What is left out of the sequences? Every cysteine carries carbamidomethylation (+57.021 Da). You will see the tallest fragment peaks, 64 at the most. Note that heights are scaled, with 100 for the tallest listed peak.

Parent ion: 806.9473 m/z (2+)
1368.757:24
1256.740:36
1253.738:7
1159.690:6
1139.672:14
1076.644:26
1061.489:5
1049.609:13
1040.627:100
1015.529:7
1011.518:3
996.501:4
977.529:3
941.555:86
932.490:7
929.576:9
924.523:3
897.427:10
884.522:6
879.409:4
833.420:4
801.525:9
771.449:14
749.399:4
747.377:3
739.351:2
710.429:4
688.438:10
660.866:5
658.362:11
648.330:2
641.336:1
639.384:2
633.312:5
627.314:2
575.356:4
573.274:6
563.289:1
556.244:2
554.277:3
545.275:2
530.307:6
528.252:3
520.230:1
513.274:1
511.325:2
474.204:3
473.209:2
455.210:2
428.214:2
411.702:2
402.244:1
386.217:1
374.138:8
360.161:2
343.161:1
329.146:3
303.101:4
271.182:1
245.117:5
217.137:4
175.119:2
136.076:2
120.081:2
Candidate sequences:
#1 MIDNVVGLIQGALNR	99%
Modified residues: none; Formula: C69H121N21O21S; Monoisotopic mass: 1611.8767 Da; Precursor mass error: +2.1 ppm; Share of listed intensity explained: 54%; Backbone bonds with an ion: 11 of 14; Protein: Putative vacuolar ATP synthase subunit d (BN1205_075430, A0A125YPI3); Residues: 102-116; Stretches of unproven order: M1-I2, G11-A12, L13-N14
Explained peaks:
| m/z | ion |
|---|---|
| 175.119 | y1 +R |
| 402.244 | y3 +LN |
| 530.307 | y5 +GA |
| 658.362 | y6 +Q |
| 771.449 | y7 +I |
| 884.522 | y8 +L |
| 941.555 | y9 +G |
| 1040.627 | y10 +V |
| 1253.738 | y12 +NV |
| 1368.757 | y13 +D |
| 360.161 | b3 +MID |
| 474.204 | b4 +N |
| 573.274 | b5 +V |
| 513.274 | y5-NH3 |
| 641.336 | y6-NH3 |
| 924.523 | y9-NH3 |
| 556.244 | b5-NH3 |
| 217.137 | a2 |
| 545.275 | a5 |
| 329.146 | int(DNV) |
| 343.161 | int(IDN) |
| 428.214 | int(DNVV) |
Likely interfering peptide: HIGM[Oxidation]VAGGTGVTPM[Oxidation]FQLLSSILR (3+, m/z 806.43): b4 455.210, b5 554.277, y5 575.356, y6 688.438, y7 801.525, b10 897.427, y8 929.576, b11 996.501, y9 1076.644

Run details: The study covers Homo sapiens and Toxoplasma gondii RH. Experimental condition: strain: RH AP2XII-1 mAID / AP2XI-2 mAID; material: infected human foreskin fibroblast cells; genotype: AP2XII-1 and AP2XI-2 conditional double knockdown (auxin-inducible degron); treatment: indole-3-acetic acid (AP2 depletion); time: 48 h; medium: DMEM with 10% fetal bovine serum. Digestion: trypsin. Data acquired on Q Exactive HF.